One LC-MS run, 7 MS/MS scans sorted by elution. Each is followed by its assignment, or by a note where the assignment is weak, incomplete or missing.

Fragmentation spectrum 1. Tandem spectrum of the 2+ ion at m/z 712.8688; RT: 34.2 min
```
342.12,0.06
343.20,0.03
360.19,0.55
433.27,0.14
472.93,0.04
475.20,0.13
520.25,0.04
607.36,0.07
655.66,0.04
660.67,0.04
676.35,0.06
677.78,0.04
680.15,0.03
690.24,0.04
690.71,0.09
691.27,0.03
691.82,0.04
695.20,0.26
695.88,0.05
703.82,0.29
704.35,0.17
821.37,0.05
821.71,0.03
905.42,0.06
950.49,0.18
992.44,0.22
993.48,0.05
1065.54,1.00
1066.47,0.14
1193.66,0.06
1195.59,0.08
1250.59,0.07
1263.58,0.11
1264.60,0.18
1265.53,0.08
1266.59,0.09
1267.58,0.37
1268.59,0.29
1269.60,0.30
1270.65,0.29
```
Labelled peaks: {"360.19": "y3", "475.20": "y4", "905.42": "y8", "992.44": "y9", "433.27": "b1", "520.25": "b2", "607.36": "b3", "821.37": "b5", "950.49": "b6", "1065.54": "b7", "1193.66": "b8", "1250.59": "b9", "342.12": "y3-H2O", "690.24": "b4-H2O", "703.82": "prec-H2O++", "993.48": "y9 isotope", "1066.47": "b7 isotope"}
Hits:
* [TMTpro]-QSSTLEDQGR (99%)
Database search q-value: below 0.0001 | Taxon: Streptomyces formicae | Order not shown by the fragments: T4-L5

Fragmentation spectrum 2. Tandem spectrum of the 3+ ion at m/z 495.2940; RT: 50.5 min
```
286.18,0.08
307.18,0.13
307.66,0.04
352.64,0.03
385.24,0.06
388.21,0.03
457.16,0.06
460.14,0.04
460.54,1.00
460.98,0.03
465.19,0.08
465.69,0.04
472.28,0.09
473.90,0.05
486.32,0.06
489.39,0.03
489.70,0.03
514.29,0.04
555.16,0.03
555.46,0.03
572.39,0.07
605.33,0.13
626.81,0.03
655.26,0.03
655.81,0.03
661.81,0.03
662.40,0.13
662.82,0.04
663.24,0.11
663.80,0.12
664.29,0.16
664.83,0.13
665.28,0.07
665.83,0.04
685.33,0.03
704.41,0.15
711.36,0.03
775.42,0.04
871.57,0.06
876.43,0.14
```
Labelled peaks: {"307.18": "y5++", "572.39": "b3", "685.33": "b4", "871.57": "b6", "514.29": "b7++"}
Hits:
* [TMTpro]-GPLLADRPQGR (90%)
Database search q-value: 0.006 | Taxon: Streptomyces formicae | Order not shown by the fragments: G1-L3, A5-D6, P8-R11

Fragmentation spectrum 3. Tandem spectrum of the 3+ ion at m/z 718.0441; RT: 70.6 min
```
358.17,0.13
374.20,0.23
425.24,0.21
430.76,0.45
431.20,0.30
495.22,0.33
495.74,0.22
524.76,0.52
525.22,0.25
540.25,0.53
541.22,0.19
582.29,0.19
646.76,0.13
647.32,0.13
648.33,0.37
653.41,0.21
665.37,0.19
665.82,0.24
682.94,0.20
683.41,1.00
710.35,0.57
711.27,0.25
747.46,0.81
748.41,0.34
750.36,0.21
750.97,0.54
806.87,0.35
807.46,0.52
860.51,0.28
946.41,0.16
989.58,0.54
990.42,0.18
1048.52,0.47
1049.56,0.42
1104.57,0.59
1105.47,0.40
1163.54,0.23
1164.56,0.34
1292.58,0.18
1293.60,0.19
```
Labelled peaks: {"425.24": "y3", "540.25": "y4", "653.41": "y5", "710.35": "y6", "1048.52": "y9", "524.76": "y9++", "1163.54": "y10", "582.29": "y10++", "1292.58": "y11", "646.76": "y11++", "648.33": "b4", "747.46": "b5", "374.20": "b5++", "860.51": "b6", "1104.57": "b8", "665.82": "b10++", "750.36": "b12++", "806.87": "b13++", "946.41": "b15++", "989.58": "b7 or b16++", "541.22": "y4 isotope", "711.27": "y6 isotope", "748.41": "b5 isotope", "1105.47": "b8 isotope"}
Hits:
* [TMTpro]-ASGQVIEDPQLGLDYSR (99%)
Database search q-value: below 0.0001 | Taxon: Streptomyces formicae | Order not shown by the fragments: A1-Q4, P9-Q10, S16-R17

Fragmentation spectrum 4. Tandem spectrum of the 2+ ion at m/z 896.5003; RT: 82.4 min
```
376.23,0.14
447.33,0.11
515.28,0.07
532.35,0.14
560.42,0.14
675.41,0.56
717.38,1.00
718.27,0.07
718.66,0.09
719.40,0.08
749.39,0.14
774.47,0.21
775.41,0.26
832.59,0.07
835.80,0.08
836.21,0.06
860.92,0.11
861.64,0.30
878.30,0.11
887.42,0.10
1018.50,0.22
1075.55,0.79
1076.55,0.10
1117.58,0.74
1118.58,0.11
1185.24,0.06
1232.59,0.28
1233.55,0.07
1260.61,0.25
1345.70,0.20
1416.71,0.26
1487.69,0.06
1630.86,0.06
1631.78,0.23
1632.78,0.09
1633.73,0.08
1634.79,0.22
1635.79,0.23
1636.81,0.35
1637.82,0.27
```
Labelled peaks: {"717.38": "y6", "832.59": "y7", "1018.50": "y9", "1117.58": "y10", "1232.59": "y11", "1345.70": "y12", "1416.71": "y13", "376.23": "b1", "447.33": "b2", "560.42": "b3", "675.41": "b4", "774.47": "b5", "861.64": "b6", "1075.55": "b8", "1260.61": "b10", "515.28": "y4-NH3", "532.35": "y4 or a3", "887.42": "prec-H2O++", "718.27": "y6 isotope", "1076.55": "b8 isotope", "1118.58": "y10 isotope", "1233.55": "y11 isotope"}
Hits:
* [TMTpro]-AALDVSVDGQPLFR (99%)
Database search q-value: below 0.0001 | Taxon: Streptomyces formicae | Order not shown by the fragments: G9-Q10, P11-R14

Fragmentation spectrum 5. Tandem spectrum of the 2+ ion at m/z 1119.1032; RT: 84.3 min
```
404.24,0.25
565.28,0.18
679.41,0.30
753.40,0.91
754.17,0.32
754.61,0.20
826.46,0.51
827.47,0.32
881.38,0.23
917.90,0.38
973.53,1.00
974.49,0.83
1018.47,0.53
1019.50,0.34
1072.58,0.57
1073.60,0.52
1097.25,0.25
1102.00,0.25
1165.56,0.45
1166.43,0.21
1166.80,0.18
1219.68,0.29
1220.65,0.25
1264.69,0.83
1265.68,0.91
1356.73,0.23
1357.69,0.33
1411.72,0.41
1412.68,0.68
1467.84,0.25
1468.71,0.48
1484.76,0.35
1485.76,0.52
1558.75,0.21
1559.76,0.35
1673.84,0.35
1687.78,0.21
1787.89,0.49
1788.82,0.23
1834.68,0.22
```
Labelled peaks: {"565.28": "y2", "679.41": "y3", "826.46": "y4", "973.53": "y5", "1072.58": "y6", "1219.68": "y7", "1356.73": "y8", "1484.76": "y9", "917.90": "y12++", "404.24": "b1", "753.40": "b4", "881.38": "b5", "1018.47": "b6", "1165.56": "b7", "1264.69": "b8", "1411.72": "b9", "1558.75": "b10", "1467.84": "y9-NH3", "827.47": "y4 isotope", "1019.50": "b6 isotope", "1166.43": "b7 isotope", "1220.65": "y7 isotope"}
Hits:
* [TMTpro]-VFSDQHFVFFNNK[TMTpro] (99%)
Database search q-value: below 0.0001 | Taxon: Streptomyces formicae | Order not shown by the fragments: F2-D4, N12-K13

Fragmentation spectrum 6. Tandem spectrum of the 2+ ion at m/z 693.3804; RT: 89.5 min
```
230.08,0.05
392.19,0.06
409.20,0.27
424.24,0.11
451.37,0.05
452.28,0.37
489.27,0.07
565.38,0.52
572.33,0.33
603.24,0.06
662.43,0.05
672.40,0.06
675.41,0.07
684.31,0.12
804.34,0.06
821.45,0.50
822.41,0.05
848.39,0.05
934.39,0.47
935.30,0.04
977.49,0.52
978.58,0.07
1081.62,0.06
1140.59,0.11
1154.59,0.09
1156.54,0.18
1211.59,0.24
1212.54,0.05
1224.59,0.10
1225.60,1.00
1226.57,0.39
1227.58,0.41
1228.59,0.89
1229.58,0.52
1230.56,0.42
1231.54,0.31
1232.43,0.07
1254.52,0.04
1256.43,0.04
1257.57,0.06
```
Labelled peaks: {"409.20": "y3", "821.45": "y6", "934.39": "y7", "452.28": "b1", "565.38": "b2", "662.43": "b3", "848.39": "b4", "977.49": "b5", "1140.59": "b6", "1211.59": "b7", "392.19": "y3-NH3", "804.34": "y6-NH3", "424.24": "a1", "684.31": "prec-H2O++", "822.41": "y6 isotope", "935.30": "y7 isotope", "978.58": "b5 isotope", "1212.54": "b7 isotope"}
Hits:
* [TMTpro]-FLPWEYAR (99%)
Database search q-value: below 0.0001 | Taxon: Streptomyces formicae | Order not shown by the fragments: none

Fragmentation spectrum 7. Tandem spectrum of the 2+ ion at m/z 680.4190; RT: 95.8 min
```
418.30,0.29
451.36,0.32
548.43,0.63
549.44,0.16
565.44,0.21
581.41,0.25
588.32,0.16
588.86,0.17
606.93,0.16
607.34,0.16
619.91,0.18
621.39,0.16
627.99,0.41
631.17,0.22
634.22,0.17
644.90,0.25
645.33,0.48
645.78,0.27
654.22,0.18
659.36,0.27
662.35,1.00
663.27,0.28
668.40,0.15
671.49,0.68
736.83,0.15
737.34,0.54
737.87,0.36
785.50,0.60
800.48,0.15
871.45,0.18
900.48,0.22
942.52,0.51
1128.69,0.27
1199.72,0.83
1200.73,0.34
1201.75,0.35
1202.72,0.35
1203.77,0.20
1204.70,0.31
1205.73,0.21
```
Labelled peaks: {"800.48": "y7", "871.45": "y8", "942.52": "y9", "418.30": "b1", "659.36": "b4", "1128.69": "b8", "671.49": "prec-H2O++"}
Hits:
* [TMTpro]-LAAVRELAGR (60%)
* another sequence or form (40%)

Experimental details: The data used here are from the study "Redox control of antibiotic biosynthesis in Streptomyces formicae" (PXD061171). The sample is from Streptomyces formicae. Sample details: material: whole-cell biomass; medium: SFM agar; time: 5 days growth. Cleavage enzyme: trypsin. Peptides were fragmented with CID and the spectra were recorded on Orbitrap Eclipse. Fragment tolerance: 0.5 m/z.